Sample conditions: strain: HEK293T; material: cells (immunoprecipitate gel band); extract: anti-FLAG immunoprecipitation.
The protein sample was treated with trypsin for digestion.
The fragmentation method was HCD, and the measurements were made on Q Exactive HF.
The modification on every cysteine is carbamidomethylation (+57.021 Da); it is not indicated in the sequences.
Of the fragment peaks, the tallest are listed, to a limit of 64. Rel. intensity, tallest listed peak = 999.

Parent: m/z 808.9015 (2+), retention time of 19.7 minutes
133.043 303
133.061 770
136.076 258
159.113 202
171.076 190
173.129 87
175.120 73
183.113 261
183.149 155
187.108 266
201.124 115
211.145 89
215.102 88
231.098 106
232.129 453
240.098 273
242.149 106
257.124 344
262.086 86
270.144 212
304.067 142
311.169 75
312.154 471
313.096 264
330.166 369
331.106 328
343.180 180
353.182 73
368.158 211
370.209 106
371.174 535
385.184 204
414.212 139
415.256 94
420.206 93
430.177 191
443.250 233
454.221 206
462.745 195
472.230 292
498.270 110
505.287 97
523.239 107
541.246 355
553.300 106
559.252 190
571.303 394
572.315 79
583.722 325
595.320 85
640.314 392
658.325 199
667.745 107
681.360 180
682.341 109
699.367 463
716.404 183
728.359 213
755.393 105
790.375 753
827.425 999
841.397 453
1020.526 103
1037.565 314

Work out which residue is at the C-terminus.
N, that is, asparagine.

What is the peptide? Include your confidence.
VTELQQQPLCTSVN, probability 99%

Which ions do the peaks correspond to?
y1 at 133.06, y2 at 232.13, y4 at 420.21, y7 at 790.38, b2 at 201.12, b3 at 330.17, b4 at 443.25, b5 at 571.30, b6 at 699.37, b7 at 827.43, b9 at 1037.57, y2-NH3 at 215.10, b2-H2O at 183.11, b3-H2O at 312.15, b5-H2O at 553.30, b6-H2O at 681.36, b6-NH3 at 682.34, a2 at 173.13, a4 at 415.26, int SV-CO at 159.11, int PL-CO at 183.15, int SV at 187.11, int PL at 211.15, int TE at 231.10, int LQ at 242.15, int QQ at 257.12, int CT at 262.09, int LQQ at 370.21, int PLC at 371.17, int QQQ at 385.18, int LQQQ at 498.27, int PLCTS at 559.25, int PLCTSV at 658.33, imm C(cam) at 133.04

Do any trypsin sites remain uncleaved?
There are none.

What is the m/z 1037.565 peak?
m/z 1037.565 is assigned as b9, that is, the first 9 residues (VTELQQQPL), charge 1+.